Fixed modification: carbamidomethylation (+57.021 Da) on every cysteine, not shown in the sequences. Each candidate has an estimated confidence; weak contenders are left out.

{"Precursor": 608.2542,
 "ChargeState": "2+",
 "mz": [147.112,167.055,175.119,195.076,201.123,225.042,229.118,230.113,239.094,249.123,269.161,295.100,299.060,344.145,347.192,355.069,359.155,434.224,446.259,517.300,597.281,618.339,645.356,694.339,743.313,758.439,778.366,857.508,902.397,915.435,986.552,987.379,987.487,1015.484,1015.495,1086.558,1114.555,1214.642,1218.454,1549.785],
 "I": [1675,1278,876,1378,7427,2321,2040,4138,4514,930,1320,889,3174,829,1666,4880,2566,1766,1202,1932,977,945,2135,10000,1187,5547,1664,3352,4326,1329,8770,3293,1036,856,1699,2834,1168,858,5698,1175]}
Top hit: DLDEEEDTHL (moderate, 65%); alternatively something unlisted (very low, 35%)
Precursor neutral mass: 1214.494 Da
Peaks accounted for: 201.123 is a2, 229.118 is b2, 269.161 is y2, 344.145 is b3, 743.313 is y6, 987.379 is y8

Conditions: Material from Homo sapiens was analysed. Sample conditions: material: kidney glomeruli (laser-microdissected, FFPE biopsy); clinical group: membranous nephropathy. The protease used was trypsin. The mass spectrometer was Q Exactive.